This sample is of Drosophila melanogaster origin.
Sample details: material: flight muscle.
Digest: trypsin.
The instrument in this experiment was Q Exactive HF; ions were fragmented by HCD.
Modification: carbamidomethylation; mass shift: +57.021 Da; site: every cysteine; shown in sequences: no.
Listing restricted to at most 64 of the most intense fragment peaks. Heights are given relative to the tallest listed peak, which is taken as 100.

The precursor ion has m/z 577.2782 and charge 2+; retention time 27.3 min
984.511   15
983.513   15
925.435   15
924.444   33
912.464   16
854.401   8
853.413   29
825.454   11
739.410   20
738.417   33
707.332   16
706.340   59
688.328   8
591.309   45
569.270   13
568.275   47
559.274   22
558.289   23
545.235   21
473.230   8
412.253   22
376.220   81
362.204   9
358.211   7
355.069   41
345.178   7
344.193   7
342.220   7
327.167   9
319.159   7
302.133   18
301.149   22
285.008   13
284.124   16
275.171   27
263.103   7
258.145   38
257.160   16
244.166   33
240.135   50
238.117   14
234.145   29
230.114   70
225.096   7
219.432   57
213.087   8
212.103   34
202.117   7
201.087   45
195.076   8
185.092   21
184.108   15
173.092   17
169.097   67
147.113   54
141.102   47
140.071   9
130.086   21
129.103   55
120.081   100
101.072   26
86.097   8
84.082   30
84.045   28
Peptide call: QTAFDTQQSK
Conf.: 99%
Close rivals: nothing close
Modifications: none
Share of listed intensity explained: 46%
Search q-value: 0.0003
Protein: Voltage-dependent anion-selective channel (porin, Q94920)
Location: 153-162
Protein's organism: Drosophila melanogaster
Cleavage: one end was not made by the enzyme
What each peak is: Imm-Q-17 84.045 | Imm-K-17 84.082 | a1 101.072 | Imm-F 120.081 | y1-18 129.103 | y1-17 130.086 | y1 147.113 | a2 202.117 | b2-18 212.103 | b2-17 213.087 | b2 230.114 | y2 234.145 | b3-17 284.124 | b3 301.149 | y3-18 344.193 | y3-17 345.178 | y3 362.204 | y4-17 473.230 | b5-18 545.235 | prec-18^2 568.275 | y5 591.309 | y6-18 688.328 | y6 706.340 | y7 853.413 | y8 924.444